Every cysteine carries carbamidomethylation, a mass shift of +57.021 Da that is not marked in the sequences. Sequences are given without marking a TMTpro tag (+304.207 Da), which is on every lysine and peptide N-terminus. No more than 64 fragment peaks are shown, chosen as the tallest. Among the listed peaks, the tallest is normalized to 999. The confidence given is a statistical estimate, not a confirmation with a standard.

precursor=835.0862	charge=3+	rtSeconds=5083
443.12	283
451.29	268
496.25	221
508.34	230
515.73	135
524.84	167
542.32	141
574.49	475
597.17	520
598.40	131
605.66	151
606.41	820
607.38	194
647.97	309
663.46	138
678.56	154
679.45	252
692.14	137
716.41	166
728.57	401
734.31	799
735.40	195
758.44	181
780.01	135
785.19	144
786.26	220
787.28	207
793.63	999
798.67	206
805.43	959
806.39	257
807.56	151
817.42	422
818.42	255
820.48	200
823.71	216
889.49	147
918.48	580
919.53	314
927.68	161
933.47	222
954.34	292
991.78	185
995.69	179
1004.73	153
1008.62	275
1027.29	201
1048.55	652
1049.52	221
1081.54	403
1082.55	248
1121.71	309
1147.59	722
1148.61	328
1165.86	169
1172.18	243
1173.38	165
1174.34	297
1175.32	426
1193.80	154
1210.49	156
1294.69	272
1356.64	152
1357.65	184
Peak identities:
y4	496.25
y5 +T	597.17
y6 +H	734.31
y7 +A	805.43
y8 +L	918.48
y9 +Y	1081.54
y10++ +Q	605.66
y11 +F	1356.64
y12++ +V	728.57
b3 +SLT	606.41
b6 +PDD	933.47
b7 +D	1048.55
b8 +V	1147.59
b8++	574.49
b9 +F	1294.69
b9++	647.97
b11++ +QY	793.63
b15++	1004.73
b17++ +YA	1121.71
b15-H2O++	995.69
b3 M+1	607.38
y6 M+1	735.40
y7 M+1	806.39
y8 M+1	919.53
b7 M+1	1049.52
y9 M+1	1082.55
b8 M+1	1148.61
Likeliest peptide: SLTPDDDVFQYLAHTYASR 99%
Mass error: +0.6 ppm | Matched intensity: 59% | Bond coverage: 12 of 18 | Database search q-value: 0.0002 | Protein: Carboxypeptidase M (CPM, P14384) | Location: 214-232 | Organism: Homo sapiens | Observed mass: 2502.237 Da | Residues whose order the peaks leave open: S1-T3, P4-D6, Y16-A17, S18-R19

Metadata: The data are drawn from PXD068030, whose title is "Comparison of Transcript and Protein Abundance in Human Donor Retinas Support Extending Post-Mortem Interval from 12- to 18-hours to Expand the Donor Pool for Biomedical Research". The sample comes from Homo sapiens. The study tested whether extending the post-mortem interval from 12 to 18 hours changes transcript and protein abundance in human donor retinas. Paired eyes from 7 donors were used: the right eye retina was preserved at 12 hours and the left eye at 18 hours. Proteins were measured by TMTpro 16-plex quantitative proteomics, with all samples in one multiplex split into high-pH fractions. Sample conditions: material: retina (macular punch inferior to fovea); mixed in multiplex: post-mortem interval 12 h and 18 h, 7 donors; fraction: high pH fraction 27% acetonitrile. The proteins had been digested by trypsin. The measurements used Orbitrap Eclipse as the mass spectrometer and CID for fragmentation. Expect fragment mass errors of up to 0.5 m/z.